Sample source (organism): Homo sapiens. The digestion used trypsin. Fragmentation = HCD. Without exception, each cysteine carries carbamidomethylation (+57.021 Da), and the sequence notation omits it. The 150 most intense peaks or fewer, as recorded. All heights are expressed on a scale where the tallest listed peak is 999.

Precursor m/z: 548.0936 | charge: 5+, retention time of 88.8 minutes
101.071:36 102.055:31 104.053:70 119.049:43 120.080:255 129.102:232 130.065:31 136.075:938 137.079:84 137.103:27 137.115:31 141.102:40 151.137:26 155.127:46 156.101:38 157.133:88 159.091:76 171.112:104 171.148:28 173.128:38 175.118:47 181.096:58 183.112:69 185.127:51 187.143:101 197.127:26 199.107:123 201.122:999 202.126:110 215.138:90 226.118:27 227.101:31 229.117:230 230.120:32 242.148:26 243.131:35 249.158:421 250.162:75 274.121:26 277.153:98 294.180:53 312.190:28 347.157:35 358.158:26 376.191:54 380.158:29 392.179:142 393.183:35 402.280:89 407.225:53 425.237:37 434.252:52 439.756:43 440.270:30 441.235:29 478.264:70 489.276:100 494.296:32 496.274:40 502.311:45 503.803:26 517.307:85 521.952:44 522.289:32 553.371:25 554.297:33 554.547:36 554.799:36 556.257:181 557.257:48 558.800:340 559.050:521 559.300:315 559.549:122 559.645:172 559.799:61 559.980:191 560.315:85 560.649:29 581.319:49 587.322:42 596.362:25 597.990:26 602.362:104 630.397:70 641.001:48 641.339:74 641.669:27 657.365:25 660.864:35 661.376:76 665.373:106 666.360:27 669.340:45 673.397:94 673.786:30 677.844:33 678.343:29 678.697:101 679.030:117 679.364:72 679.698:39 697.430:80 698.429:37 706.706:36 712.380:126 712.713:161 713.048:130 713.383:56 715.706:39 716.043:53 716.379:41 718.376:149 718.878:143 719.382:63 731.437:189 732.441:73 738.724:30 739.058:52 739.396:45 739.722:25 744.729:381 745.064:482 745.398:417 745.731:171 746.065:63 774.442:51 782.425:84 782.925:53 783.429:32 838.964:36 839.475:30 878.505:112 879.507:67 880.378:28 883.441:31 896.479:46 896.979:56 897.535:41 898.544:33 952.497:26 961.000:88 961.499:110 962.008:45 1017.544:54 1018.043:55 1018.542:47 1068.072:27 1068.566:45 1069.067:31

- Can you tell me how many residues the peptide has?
  23 amino acid residues.

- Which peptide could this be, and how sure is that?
  1. DLYLPTIEDIKDEANKFTIDKVR - 0.99

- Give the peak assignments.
  102.055 [immonium E], 120.080 [immonium F], 136.075 [immonium Y], 137.079 [immonium Y isotope], 171.112 [internal PT-CO], 175.118 [y1+], 181.096 [internal PT-H2O], 187.143 [internal TI-CO], 197.127 [internal TI-H2O], 199.107 [internal PT], 201.122 [a2+], 202.126 [a2+ isotope], 215.138 [internal TI], 229.117 [b2+], 230.120 [b2+ isotope], 243.131 [internal IE], 249.158 [internal LY-CO], 250.162 [internal LY-CO isotope], 277.153 [internal LY], 294.180 [internal LPT-H2O], 312.190 [internal LPT], 358.158 [internal IED], 392.179 [b3+], 393.183 [b3+ isotope], 402.280 [y3+], 439.756 [y7++], 441.235 [internal PTIE], 503.803 [y8++], 517.307 [y4+], 521.952 [y13+++], 522.289 [y13+++ isotope], 556.257 [internal PTIED], 557.257 [internal PTIED isotope], 559.645 [y14+++], 559.980 [y14+++ isotope], 560.315 [y14+++ 2nd isotope], 560.649 [y14+++ 3rd isotope], 597.990 [y15+++], 630.397 [y5+], 641.001 [y16+++], 641.339 [y16+++ isotope], 641.669 [y16+++ 2nd isotope], 660.864 [y11++], 669.340 [b17+++], 678.697 [y17+++], 679.030 [y17+++ isotope], 679.364 [y17+++ 2nd isotope], 679.698 [y17+++ 3rd isotope], 712.380 [y18+++], 712.713 [y18+++ isotope], 713.048 [y18+++ 2nd isotope], 713.383 [y18+++ 3rd isotope], 718.376 [y12++], 718.878 [y12++ isotope], 719.382 [y12++ 2nd isotope], 731.437 [y6+], 732.441 [y6+ isotope], 744.729 [y19+++], 745.064 [y19+++ isotope], 745.398 [y19+++ 2nd isotope], 745.731 [y19+++ 3rd isotope], 782.425 [y13++], 782.925 [y13++ isotope], 783.429 [y13++ 2nd isotope], 838.964 [y14++], 878.505 [y7+], 879.507 [y7+ isotope], 896.479 [y15++], 896.979 [y15++ isotope], 961.000 [y16++], 961.499 [y16++ isotope], 962.008 [y16++ 2nd isotope], 1017.544 [y17++], 1018.043 [y17++ isotope], 1018.542 [y17++ 2nd isotope], 1068.072 [y18++], 1068.566 [y18++ isotope], 1069.067 [y18++ 2nd isotope]